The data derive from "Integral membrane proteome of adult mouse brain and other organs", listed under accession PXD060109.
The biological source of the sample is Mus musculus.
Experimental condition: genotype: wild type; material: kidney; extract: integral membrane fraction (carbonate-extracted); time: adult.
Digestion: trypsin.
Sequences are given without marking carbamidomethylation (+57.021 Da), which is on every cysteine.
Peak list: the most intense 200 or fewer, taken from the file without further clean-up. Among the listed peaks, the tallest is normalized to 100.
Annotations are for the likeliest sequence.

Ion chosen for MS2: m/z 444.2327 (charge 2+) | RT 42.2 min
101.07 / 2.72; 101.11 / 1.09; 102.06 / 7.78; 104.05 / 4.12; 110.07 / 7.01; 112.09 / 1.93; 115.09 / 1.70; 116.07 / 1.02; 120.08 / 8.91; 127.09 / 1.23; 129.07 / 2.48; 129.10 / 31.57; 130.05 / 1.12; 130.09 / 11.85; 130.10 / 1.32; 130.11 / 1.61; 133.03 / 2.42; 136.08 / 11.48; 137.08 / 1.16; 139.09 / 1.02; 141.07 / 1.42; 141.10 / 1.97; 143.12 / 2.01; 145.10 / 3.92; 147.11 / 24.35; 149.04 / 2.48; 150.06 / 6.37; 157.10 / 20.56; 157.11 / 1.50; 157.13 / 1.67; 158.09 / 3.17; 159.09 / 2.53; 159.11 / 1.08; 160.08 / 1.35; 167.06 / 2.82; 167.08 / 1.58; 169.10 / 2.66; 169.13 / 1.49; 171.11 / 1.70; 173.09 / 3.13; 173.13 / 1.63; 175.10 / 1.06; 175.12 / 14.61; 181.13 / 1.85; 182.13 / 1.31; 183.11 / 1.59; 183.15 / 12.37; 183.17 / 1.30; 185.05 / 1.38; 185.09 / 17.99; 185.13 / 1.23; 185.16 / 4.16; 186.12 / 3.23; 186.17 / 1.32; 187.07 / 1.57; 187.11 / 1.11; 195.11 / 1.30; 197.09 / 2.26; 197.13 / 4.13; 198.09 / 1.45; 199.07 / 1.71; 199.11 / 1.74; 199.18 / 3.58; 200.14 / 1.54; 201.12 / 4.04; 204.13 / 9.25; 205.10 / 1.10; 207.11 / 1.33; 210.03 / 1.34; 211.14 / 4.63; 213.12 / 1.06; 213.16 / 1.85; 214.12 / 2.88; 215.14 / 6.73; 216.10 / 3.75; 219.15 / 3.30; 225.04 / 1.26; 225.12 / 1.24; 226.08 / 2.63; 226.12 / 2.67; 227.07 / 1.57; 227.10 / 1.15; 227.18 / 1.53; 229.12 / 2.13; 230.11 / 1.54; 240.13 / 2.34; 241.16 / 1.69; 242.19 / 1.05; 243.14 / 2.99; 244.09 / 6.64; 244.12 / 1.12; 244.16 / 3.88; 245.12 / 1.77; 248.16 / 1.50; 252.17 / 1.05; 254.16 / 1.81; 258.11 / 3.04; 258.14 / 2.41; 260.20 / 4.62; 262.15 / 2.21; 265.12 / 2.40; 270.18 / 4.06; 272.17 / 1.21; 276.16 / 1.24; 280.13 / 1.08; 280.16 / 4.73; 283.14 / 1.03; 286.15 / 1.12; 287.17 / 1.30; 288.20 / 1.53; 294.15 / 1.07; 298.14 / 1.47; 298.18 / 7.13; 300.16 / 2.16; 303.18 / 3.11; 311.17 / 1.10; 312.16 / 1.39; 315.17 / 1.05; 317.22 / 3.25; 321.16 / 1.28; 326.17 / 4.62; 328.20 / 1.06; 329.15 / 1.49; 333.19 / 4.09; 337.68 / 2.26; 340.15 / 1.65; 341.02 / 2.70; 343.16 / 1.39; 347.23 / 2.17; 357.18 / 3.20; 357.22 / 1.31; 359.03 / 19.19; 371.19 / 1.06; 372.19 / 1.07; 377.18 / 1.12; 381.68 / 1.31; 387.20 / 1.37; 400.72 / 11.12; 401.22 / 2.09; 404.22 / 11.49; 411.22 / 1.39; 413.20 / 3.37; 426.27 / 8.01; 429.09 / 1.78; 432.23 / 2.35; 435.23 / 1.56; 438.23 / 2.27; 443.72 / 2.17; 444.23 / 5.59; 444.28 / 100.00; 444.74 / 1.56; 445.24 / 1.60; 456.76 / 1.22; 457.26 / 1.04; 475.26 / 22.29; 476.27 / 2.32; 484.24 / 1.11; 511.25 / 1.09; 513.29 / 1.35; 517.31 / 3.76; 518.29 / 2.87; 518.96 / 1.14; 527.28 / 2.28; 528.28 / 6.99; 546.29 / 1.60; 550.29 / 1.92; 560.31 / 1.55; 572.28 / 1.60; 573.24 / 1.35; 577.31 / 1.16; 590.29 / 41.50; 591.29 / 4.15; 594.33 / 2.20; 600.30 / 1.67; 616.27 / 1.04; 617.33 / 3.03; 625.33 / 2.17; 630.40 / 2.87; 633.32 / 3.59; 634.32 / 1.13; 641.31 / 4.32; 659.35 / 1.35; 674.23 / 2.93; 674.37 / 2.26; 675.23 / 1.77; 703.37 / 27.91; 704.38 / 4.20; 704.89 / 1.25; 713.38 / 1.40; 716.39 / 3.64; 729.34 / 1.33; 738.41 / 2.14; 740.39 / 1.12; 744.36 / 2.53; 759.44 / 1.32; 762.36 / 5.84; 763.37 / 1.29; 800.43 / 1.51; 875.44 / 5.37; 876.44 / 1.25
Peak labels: y1 +R (175.12) | y2 +S (262.15) | y3 +A (333.19) | y4 +A (404.22) | y5 +A (475.26) | y6 +D (590.29) | y7 +L (703.37) | y8 +P (800.43) | y8++ (400.72) | b2 +SP (185.09) | b3 +L (298.18) | b4 +D (413.20) | y1-NH3 (158.09) | y2-NH3 (245.12) | y6-H2O (572.28) | b2-H2O (167.08) | b3-H2O (280.16) | a2 (157.10) | a3 (270.18) | precursor-H2O++ (435.23) | int(AAA) (214.12) | int(AAS) (230.11) | int(DAA) (258.11) | int(LDA) (300.16) | int(PLD) (326.17) | int(LDAA) (371.19) | imm R-NH3 (112.09) | y8++ isotope (401.22) | y5 isotope (476.27) | y6 isotope (591.29) | y7 isotope (704.38)
Top hit: SPLDAAASR, confident
Explained intensity: 29%
Cleavages seen: 8 of 8
Organism: Mus musculus
Neutral mass: 886.451 Da
Order not shown by the fragments: none